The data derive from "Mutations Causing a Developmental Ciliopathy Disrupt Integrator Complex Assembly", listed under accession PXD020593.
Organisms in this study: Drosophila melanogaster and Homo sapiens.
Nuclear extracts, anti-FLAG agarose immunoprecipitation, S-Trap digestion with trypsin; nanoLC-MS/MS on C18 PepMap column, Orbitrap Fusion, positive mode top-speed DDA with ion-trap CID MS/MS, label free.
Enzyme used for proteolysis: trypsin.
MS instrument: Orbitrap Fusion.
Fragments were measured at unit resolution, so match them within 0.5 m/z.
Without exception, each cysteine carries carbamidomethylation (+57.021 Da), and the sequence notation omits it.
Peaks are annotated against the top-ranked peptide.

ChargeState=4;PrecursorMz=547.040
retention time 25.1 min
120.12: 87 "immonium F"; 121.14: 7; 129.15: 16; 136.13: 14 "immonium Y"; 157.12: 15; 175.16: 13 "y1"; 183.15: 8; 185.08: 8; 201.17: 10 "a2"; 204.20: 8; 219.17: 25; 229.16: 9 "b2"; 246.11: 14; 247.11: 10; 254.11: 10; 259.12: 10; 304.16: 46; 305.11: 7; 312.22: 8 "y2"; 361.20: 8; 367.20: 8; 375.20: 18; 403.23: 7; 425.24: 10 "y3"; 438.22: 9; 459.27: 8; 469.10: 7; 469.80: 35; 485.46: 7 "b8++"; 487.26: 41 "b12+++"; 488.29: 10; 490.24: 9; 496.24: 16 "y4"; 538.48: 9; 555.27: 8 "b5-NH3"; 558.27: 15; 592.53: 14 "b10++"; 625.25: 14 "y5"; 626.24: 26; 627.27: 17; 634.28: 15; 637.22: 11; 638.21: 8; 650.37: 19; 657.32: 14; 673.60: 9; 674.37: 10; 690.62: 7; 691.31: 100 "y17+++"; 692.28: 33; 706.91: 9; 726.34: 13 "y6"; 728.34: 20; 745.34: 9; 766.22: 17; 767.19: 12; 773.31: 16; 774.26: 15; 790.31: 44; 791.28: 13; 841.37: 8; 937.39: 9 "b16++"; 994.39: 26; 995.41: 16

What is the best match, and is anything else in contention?
IDKTNLFHVDYLTEALHR - confident

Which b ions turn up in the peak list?
b2, b8, b10, b12 and b16.